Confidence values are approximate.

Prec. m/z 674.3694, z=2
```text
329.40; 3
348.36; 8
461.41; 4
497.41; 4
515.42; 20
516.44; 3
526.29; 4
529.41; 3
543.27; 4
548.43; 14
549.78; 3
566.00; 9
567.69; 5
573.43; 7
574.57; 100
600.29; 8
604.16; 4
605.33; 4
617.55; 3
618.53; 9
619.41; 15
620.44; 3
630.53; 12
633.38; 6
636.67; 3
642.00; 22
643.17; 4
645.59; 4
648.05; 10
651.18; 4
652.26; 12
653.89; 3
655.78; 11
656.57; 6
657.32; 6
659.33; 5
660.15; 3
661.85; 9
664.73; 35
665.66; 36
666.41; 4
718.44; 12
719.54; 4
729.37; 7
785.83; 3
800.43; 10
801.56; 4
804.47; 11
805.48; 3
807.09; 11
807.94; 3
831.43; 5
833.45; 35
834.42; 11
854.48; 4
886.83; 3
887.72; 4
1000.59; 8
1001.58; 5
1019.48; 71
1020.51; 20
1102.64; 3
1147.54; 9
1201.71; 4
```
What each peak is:
y3 +SNK: 348.36
y4 +I: 461.41
y5 +S: 548.43
y6 +A: 619.41
y7 +V: 718.44
y8 +D: 833.45
y9 +W: 1019.48
y10 +K: 1147.54
y10++: 574.57
b3 +SIK: 329.40
b4 +W: 515.42
b5 +D: 630.53
b6 +V: 729.37
b7 +A: 800.43
b9 +SI: 1000.59
b11 +SN: 1201.71
b4-H2O: 497.41
p-H2O++: 665.66
b4 isotope: 516.44
y6 isotope: 620.44
y7 isotope: 719.54
b7 isotope: 801.56
y8 isotope: 834.42
y9 isotope: 1020.51
Rank 1: SIKWDVASISNK
Confidence in the match: 0.99
Error: +3.6 ppm
Cleavages seen: 9 of 11
Precursor neutral mass: 1346.724 Da
Order not shown by the fragments: S1-I2, S10-N11

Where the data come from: The study covers Bathymodiolus thermophilus and Bathymodiolus azoricus. Sample conditions: material: gill tissue. The protease used was trypsin. Low-resolution MS/MS; allow 0.5 m/z on fragment masses.